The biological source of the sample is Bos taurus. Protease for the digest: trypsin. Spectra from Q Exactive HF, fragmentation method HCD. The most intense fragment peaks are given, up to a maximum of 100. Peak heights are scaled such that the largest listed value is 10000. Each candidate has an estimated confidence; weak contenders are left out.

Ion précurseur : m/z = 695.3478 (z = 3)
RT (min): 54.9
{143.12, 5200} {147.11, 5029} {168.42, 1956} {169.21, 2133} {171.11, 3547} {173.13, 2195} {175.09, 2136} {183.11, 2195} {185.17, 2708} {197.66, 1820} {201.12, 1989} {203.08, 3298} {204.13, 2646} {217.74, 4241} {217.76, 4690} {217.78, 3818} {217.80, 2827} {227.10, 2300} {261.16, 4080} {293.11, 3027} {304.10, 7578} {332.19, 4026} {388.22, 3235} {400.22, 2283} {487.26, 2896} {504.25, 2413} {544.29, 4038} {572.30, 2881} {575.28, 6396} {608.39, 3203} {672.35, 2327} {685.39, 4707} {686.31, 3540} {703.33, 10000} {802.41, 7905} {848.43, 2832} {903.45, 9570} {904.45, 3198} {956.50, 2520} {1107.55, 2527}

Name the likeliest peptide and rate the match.
GDKVTALYEGFTVQNEANK
Estimated probability: 99%

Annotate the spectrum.
147.11: y1+ | 173.13: int(VT-CO) | 201.12: int(VT) | 261.16: y2+ | 293.11: int(YE) | 332.19: y3+ | 400.22: b4+ | 572.30: b6+ | 575.28: y5+ | 685.39: b7+ | 686.31: y6-NH3+ | 703.33: y6+ | 802.41: y7+ | 903.45: y8+ | 956.50: y17++ | 1107.55: y10+